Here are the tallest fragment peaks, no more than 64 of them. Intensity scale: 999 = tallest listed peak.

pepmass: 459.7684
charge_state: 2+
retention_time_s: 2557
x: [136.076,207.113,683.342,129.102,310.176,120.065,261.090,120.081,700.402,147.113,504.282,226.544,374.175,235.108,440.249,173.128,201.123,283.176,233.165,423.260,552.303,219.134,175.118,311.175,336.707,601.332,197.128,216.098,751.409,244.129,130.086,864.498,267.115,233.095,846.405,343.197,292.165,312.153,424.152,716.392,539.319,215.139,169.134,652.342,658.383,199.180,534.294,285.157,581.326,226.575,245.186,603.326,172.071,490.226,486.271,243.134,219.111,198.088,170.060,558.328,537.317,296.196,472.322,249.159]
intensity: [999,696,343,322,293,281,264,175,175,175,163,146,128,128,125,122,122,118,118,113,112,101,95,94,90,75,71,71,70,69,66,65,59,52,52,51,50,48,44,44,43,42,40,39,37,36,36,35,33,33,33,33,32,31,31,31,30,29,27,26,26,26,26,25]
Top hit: FIKDPVVT
Estimated confidence: 0.98
Modified residues: none
Formula: C44H71N9O12
Error: +0.0 ppm
Matched intensity: 19%
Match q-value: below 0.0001
Protein: Periplasmic protein involved in polysaccharide export (Ferpe_0100, H9U9R9)
Species: Fervidobacterium pennivorans
Precursor neutral mass: 917.522 Da
Ions assigned: 120.065 [y1] | 219.134 [y2] | 658.383 [y6] | 504.282 [b4] | 601.332 [b5] | 700.402 [b6] | 201.123 [y2-H2O] | 486.271 [b4-H2O] | 244.129 [b4-NH3 2+] | 292.165 [b5-H2O 2+] | 233.165 [a2] | 120.081 [immonium F]

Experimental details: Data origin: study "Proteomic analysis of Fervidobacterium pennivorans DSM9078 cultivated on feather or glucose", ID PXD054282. Sample organism: Fervidobacterium pennivorans DSM 9078. Recorded for this sample: strain: DSM 9078; genome: CP003260. The sample was digested using trypsin. Instrument used: Orbitrap Exploris 480.